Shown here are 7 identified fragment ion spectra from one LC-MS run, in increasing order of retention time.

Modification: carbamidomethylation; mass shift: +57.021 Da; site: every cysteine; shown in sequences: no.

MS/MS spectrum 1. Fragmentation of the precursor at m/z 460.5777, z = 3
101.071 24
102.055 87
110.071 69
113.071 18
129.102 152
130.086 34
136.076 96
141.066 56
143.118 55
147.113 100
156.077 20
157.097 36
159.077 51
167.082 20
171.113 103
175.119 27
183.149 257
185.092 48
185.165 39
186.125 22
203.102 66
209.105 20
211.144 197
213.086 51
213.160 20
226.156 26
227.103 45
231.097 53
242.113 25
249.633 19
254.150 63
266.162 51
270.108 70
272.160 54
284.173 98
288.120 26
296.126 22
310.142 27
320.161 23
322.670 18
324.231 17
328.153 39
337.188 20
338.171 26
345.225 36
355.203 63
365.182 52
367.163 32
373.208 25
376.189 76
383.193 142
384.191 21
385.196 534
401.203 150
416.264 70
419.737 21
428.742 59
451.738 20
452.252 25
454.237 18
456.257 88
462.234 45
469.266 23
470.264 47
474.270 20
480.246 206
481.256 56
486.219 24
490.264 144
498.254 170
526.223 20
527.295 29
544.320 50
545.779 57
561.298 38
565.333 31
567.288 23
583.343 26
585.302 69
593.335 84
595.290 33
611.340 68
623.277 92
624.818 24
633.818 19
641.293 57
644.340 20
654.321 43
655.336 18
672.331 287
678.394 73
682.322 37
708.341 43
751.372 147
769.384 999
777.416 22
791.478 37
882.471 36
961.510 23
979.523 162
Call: LGTEPLPSETAHK
Certainty: 0.99
Not ruled out: none
Matched peaks:
102.055 → imm E
110.071 → imm H
129.102 → y(1)-H2O
130.086 → y(1)-NH3
141.066 → internal GT-H2O
143.118 → a(2)
147.113 → y(1)
157.097 → internal PS-CO
159.077 → internal GT
167.082 → internal PS-H2O
171.113 → b(2)
183.149 → internal PL-CO
185.092 → internal PS
203.102 → internal TE-CO
209.105 → internal AH
211.144 → internal PL
213.086 → internal TE-H2O
227.103 → internal EP
231.097 → internal TE
254.150 → b(3)-H2O
266.162 → y(2)-H2O
270.108 → internal GTE-H2O
272.160 → b(3)
284.173 → y(2)
288.120 → internal GTE
328.153 → y(6)-NH3++
373.208 → a(4)
376.189 → y(7)-H2O++
383.193 → b(4)-H2O
385.196 → y(7)++
401.203 → b(4)
456.257 → y(4)
470.264 → a(5)
480.246 → b(5)-H2O
481.256 → y(9)-H2O++
486.219 → internal PSETA
490.264 → y(9)++
498.254 → b(5)
545.779 → y(10)-H2O++
567.288 → y(5)-H2O
583.343 → a(6)
585.302 → y(5)
593.335 → b(6)-H2O
611.340 → b(6)
623.277 → internal PSETAH
624.818 → y(12)-H2O++
633.818 → y(12)++
654.321 → y(6)-H2O
672.331 → y(6)
751.372 → y(7)-H2O
769.384 → y(7)
777.416 → b(8)-H2O
882.471 → y(8)
961.510 → y(9)-H2O
979.523 → y(9)

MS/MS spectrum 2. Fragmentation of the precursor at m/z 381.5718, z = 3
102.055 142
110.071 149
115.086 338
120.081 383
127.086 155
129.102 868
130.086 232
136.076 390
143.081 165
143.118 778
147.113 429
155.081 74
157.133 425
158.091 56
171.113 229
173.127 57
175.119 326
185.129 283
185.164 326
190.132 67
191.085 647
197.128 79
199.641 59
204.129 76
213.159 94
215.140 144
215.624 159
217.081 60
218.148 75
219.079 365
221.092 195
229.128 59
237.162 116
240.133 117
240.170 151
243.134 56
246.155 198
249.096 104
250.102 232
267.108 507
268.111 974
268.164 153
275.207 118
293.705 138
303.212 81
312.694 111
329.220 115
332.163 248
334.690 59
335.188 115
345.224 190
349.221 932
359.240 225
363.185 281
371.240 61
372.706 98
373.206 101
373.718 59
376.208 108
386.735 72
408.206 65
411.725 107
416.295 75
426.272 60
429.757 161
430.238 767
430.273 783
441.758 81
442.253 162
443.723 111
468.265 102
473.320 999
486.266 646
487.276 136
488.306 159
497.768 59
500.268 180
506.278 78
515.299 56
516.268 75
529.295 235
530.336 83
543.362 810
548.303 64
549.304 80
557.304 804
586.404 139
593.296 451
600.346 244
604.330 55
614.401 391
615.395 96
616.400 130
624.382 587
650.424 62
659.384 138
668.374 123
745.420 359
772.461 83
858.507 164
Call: RTLDALGLRK
Certainty: 0.99
Not ruled out: none
Matched peaks:
129.102 → y(1)-H2O
130.086 → y(1)-NH3
147.113 → y(1)
237.162 → y(4)++
293.705 → y(5)++
303.212 → y(2)
329.220 → y(6)++
371.240 → b(3)
386.735 → y(7)++
416.295 → y(3)
473.320 → y(4)
486.266 → b(4)
557.304 → b(5)
586.404 → y(5)
772.461 → y(7)
Looks chimeric with: M[+15.9949]AIAIAR (2+), giving y(1) 175.119, b(2) 219.079, y(2) 246.155, b(3) 332.163, y(3) 359.240, y(4) 430.273, y(5) 543.362, y(6) 614.401

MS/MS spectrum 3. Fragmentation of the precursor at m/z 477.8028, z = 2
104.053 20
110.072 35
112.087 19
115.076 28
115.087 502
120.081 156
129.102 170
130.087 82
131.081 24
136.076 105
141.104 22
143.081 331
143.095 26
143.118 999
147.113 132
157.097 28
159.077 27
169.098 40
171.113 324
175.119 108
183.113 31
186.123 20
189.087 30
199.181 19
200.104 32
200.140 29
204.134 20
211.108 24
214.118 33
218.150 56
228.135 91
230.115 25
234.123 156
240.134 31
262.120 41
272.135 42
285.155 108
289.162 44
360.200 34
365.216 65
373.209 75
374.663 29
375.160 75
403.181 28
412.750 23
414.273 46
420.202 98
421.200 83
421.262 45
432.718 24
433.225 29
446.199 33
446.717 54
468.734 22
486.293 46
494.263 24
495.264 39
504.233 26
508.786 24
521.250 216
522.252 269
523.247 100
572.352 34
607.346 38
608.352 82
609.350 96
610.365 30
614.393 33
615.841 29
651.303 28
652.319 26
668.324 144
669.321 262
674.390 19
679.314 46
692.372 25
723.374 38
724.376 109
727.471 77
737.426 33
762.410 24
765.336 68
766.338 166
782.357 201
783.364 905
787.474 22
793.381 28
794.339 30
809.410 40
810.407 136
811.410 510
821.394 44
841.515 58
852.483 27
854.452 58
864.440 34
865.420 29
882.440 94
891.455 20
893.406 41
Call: INLKLPEK
Certainty: 0.90
Not ruled out: none
Matched peaks:
129.102 → y(1)-H2O
130.087 → y(1)-NH3
147.113 → y(1)
200.140 → a(2)
211.108 → b(2)-NH3
228.135 → b(2)
373.209 → y(3)
412.750 → y(7)-NH3++
421.262 → y(7)++
486.293 → y(4)
614.393 → y(5)
727.471 → y(6)
841.515 → y(7)
Looks chimeric with: AASDLEFAK (2+), giving b(2) 143.081, y(2) 218.150, b(3) 230.115, y(3) 365.216, y(4) 494.263, y(5) 607.346, y(7) 809.410

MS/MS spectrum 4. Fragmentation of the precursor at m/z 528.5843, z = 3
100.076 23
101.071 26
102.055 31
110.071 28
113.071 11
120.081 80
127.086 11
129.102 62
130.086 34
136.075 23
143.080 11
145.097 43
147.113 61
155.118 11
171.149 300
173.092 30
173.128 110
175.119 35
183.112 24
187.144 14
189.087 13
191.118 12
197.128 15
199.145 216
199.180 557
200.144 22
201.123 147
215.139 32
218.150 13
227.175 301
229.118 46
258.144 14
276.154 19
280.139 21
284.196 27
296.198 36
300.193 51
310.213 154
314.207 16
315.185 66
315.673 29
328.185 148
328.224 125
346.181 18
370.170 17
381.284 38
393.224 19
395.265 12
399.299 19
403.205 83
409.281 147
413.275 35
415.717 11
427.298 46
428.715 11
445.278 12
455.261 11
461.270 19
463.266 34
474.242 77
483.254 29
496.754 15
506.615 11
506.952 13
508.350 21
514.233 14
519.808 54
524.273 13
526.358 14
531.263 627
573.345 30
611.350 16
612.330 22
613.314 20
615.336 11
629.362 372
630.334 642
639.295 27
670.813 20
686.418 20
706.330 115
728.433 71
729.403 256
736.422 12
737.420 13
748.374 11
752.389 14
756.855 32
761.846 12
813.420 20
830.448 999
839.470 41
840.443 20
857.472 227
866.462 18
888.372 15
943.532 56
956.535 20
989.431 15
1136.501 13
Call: ATAERDGMIDTFEK
Certainty: 0.90
Not ruled out: none
Matched peaks:
102.055 → imm E
120.081 → imm F
129.102 → y(1)-H2O
130.086 → y(1)-NH3
145.097 → a(2)
147.113 → y(1)
173.092 → b(2)
258.144 → y(2)-H2O
276.154 → y(2)
524.273 → y(4)
639.295 → y(5)
670.813 → y(11)++
706.330 → y(12)++
752.389 → y(6)
756.855 → y(13)++
Looks chimeric with: IITVVGAGGNR (2+), giving y(1) 175.119, b(2) 227.175, b(3) 328.224, y(3) 346.181, y(4) 403.205, y(5) 474.242, b(5) 526.358, y(6) 531.263, y(7) 630.334, y(8) 729.403, y(9) 830.448, y(10) 943.532

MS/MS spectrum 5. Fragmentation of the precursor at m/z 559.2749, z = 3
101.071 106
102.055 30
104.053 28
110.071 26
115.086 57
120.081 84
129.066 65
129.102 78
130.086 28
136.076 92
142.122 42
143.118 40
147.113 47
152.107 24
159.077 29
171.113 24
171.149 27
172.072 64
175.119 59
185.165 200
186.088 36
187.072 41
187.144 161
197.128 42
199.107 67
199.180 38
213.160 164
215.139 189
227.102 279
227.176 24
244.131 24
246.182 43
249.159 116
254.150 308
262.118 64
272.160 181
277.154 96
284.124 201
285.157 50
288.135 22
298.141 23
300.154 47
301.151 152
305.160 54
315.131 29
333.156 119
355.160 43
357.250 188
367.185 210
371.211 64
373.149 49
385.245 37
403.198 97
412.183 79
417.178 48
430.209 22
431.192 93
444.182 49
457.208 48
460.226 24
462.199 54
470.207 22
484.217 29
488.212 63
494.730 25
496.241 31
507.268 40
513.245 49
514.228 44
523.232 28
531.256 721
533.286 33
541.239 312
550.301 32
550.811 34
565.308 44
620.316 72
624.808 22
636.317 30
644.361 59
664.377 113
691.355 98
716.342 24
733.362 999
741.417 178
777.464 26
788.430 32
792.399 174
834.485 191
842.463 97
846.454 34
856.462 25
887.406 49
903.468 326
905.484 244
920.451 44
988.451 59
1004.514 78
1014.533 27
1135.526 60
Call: GAGEILFTSMNHDGVK
Certainty: 0.90
Not ruled out: none
Matched peaks:
101.071 → a(2)
102.055 → imm E
104.053 → imm M
110.071 → imm H
120.081 → imm F
129.066 → b(2)
129.102 → y(1)-H2O
130.086 → y(1)-NH3
147.113 → y(1)
152.107 → y(3)++
186.088 → b(3)
246.182 → y(2)
315.131 → b(4)
494.730 → y(9)++
624.808 → y(11)++
887.406 → y(8)
988.451 → y(9)
1135.526 → y(10)
Looks chimeric with: VILTASGGPFR (2+), giving y(1) 175.119, b(2) 213.160, y(5) 533.286, y(6) 620.316, y(7) 691.355, y(8) 792.399, y(9) 905.484

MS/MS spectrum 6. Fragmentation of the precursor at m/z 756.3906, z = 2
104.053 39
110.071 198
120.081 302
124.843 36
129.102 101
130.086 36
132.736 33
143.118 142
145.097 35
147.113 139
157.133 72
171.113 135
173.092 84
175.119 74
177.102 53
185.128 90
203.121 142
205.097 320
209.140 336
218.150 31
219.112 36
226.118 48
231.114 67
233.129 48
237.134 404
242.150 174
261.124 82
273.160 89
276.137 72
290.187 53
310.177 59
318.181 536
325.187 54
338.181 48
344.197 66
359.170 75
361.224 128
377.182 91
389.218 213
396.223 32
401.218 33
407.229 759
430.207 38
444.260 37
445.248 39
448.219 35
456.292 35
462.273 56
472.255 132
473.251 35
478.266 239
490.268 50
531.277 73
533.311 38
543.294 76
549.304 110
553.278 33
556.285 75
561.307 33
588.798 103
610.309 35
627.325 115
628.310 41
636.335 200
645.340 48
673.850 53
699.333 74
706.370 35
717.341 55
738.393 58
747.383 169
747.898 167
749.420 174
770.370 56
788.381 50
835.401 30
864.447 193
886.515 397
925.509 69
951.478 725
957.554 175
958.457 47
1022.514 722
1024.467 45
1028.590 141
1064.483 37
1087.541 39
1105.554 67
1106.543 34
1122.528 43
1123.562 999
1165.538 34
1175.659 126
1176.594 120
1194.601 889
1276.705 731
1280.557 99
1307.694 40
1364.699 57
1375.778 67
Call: FGIATASDLSAAPYK
Certainty: 0.99
Not ruled out: none
Matched peaks:
120.081 → imm F
129.102 → y(1)-H2O
130.086 → y(1)-NH3
143.118 → internal GI-CO
145.097 → internal AT-CO
147.113 → y(1)
157.133 → internal IA-CO
171.113 → internal GI
173.092 → internal AT
177.102 → a(2)
185.128 → internal IA
205.097 → b(2)
233.129 → internal PY-CO
242.150 → internal GIA
261.124 → internal PY
290.187 → a(3)
310.177 → y(2)
318.181 → b(3)
361.224 → a(4)
389.218 → b(4)
407.229 → y(3)
462.273 → a(5)
472.255 → b(5)-H2O
478.266 → y(4)
490.268 → b(5)
533.311 → a(6)
543.294 → b(6)-H2O
549.304 → y(5)
553.278 → y(11)-H2O++
561.307 → b(6)
588.798 → y(12)-H2O++
636.335 → y(6)
645.340 → y(13)-H2O++
673.850 → y(14)-H2O++
747.383 → parent-H2O++
749.420 → y(7)
864.447 → y(8)
951.478 → y(9)
1022.514 → y(10)
1087.541 → b(12)-H2O
1105.554 → b(12)
1106.543 → y(11)-NH3
1123.562 → y(11)
1176.594 → y(12)-H2O
1194.601 → y(12)
1307.694 → y(13)
1364.699 → y(14)
Looks chimeric with: HVTFAAPAYVPALR (2+), giving y(1) 175.119, b(2) 237.134, b(3) 338.181, y(4) 456.292, b(5) 556.285, b(6) 627.325, y(8) 886.515, y(9) 957.554, y(10) 1028.590, y(11) 1175.659, y(12) 1276.705, y(13) 1375.778

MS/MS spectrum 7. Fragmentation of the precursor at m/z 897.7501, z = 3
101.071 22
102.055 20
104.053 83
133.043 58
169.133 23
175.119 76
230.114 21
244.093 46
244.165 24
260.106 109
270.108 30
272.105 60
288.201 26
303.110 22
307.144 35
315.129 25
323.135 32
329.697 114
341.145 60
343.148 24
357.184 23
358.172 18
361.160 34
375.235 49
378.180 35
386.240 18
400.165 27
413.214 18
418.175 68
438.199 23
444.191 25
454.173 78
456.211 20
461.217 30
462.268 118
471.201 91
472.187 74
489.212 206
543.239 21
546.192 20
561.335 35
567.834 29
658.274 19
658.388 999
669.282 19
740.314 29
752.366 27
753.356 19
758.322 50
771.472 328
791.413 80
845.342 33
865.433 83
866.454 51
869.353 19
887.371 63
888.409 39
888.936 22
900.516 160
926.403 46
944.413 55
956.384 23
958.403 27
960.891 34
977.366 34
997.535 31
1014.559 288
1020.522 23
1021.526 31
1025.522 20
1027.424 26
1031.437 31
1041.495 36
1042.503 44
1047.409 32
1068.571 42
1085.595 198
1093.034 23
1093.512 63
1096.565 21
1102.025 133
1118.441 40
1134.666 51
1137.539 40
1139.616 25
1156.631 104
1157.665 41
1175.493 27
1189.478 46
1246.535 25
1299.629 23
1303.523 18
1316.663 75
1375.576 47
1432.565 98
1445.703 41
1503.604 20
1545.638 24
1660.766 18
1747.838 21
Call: GTMQAPDGSVSGSAECAANELPVSSIR
Certainty: 0.99
Not ruled out: none
Matched peaks:
101.071 → imm Q
102.055 → imm E
104.053 → imm M
133.043 → imm C(cam)
175.119 → y(1)
244.093 → internal NE
260.106 → internal MQ
270.108 → internal PDG
272.105 → b(3)-H2O
288.201 → y(2)
303.110 → internal CAA
315.129 → internal ANE
329.697 → y(6)++
341.145 → internal APDG
375.235 → y(3)
386.240 → y(7)++
400.165 → b(4)-H2O
418.175 → b(4)
456.211 → internal PDGSV
461.217 → a(5)
462.268 → y(4)
471.201 → b(5)-H2O
472.187 → b(5)-NH3
489.212 → b(5)
543.239 → internal PDGSVS
561.335 → y(5)
658.388 → y(6)
771.472 → y(7)
845.342 → b(9)
900.516 → y(8)
926.403 → b(10)-H2O
944.413 → b(10)
997.535 → y(9)-NH3
1014.559 → y(9)
1031.437 → b(11)
1068.571 → y(10)-NH3
1085.595 → y(10)
1093.512 → y(22)-NH3++
1102.025 → y(22)++
1137.539 → y(23)++
1156.631 → y(11)
1175.493 → b(13)
1246.535 → b(14)
1299.629 → y(12)-NH3
1316.663 → y(12)
1375.576 → b(15)
1445.703 → y(13)
1747.838 → y(17)

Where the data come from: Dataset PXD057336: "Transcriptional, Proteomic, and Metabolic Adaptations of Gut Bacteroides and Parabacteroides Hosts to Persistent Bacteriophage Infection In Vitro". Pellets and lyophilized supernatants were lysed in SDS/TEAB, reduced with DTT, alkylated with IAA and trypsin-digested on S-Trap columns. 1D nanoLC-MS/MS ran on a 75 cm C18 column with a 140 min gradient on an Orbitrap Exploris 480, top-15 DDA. Proteins were subjected to digestion with trypsin. Instrument and fragmentation method: Orbitrap Exploris 480, HCD.